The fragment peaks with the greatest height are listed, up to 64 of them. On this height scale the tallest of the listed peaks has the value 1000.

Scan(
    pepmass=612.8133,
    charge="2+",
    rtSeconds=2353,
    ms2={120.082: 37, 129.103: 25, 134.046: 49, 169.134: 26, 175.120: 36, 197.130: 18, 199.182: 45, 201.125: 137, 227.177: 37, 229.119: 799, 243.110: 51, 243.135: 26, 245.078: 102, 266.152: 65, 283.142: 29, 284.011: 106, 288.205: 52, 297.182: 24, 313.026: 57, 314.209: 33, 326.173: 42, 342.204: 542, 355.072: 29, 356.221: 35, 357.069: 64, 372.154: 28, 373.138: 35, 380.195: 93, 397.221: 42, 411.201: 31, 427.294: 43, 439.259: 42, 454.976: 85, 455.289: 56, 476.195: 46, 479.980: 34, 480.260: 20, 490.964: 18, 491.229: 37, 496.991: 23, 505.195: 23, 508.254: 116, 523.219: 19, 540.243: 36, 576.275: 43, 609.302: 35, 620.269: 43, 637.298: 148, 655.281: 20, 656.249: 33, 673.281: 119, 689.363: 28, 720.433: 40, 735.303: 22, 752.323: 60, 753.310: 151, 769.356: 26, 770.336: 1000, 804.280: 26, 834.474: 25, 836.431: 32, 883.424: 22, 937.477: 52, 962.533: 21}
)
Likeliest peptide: VEILPPANQED [99%]
Modifications: none
Chemical formula: C53H85N13O20
Share of listed intensity explained: 77%
Cleavages seen: 8 of 10
Protein match: Nucleoplasmin-2 (NPM2, Q86SE8)
Residues: 62-72
Measured neutral mass: 1223.612 Da
Order not shown by the fragments: V1-E2, P6-A7
Peaks accounted for:
  134.046 y1
  505.195 y4
  673.281 y6
  770.336 y7
  883.424 y8
  229.119 b2
  342.204 b3
  455.289 b4
  720.433 b7
  834.474 b8
  962.533 b9
  245.078 y2-H2O
  373.138 y3-H2O
  656.249 y6-NH3
  752.323 y7-H2O
  753.310 y7-NH3
  201.125 a2
  314.209 a3
  427.294 a4
  199.182 IL-CO internal
  227.177 IL internal
  243.110 NQ internal
  243.135 EI internal
  266.152 PPA internal
  283.142 PAN internal
  356.221 EIL internal
  372.154 NQE internal
  380.195 PPAN internal
  411.201 PANQ internal
  508.254 PPANQ internal
  540.243 PANQE internal
  637.298 PPANQE internal

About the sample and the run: In terms of species, the sample is from Homo sapiens. Fragmentation technique: HCD.